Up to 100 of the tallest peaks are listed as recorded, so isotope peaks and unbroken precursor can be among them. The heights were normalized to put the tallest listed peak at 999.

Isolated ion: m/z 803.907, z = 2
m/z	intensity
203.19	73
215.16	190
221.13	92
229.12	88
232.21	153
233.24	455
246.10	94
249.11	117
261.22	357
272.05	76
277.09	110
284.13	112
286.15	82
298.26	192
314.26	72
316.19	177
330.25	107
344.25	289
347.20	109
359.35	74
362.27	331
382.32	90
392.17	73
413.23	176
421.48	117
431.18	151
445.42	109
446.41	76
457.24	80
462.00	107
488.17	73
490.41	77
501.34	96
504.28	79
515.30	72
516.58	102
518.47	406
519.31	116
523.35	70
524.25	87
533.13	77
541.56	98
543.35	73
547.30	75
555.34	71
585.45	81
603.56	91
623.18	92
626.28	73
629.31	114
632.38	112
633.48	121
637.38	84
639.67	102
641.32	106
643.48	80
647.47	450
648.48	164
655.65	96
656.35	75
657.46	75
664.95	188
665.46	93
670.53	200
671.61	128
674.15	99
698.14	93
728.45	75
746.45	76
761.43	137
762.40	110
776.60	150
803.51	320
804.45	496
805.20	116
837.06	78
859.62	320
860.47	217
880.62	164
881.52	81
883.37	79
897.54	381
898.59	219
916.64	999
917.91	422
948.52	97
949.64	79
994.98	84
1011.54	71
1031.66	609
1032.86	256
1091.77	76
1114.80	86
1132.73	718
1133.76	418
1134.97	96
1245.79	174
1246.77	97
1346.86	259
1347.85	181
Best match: LFTLTDGPDEPFVR
Conf.: 0.99
Theoretical neutral mass: 1605.8039 Da
Intensity explained: 40%
Observed mass: 1605.799 Da
Specificity: one end was not made by the enzyme
Order taken from the database: L1-F2, P8-D9, F12-R14
Fragment assignments:
- a(2)+, 233.24
- b(2)+, 261.22
- b(3)+, 362.27
- y(3)+, 421.48
- y(9)++, 516.58
- y(4)+, 518.47
- y(4)+ iso1, 519.31
- y(5)+, 647.47
- y(5)+ iso1, 648.48
- y(12)++, 674.15
- y(7)+, 859.62
- y(7)+ iso1, 860.47
- y(8)+, 916.64
- y(9)+, 1031.66
- y(10)+, 1132.73
- y(10)+ iso1, 1133.76
- y(11)+, 1245.79
- y(11)+ iso1, 1246.77
- y(12)+, 1346.86
- y(12)+ iso1, 1347.85

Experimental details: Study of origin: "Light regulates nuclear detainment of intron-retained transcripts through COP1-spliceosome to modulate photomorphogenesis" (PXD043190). The specimen is from Arabidopsis thaliana. Protease: trypsin. The peptide ions were fragmented by HCD; the mass spectrometer was Orbitrap Fusion. Fragment tolerance: 0.5 m/z.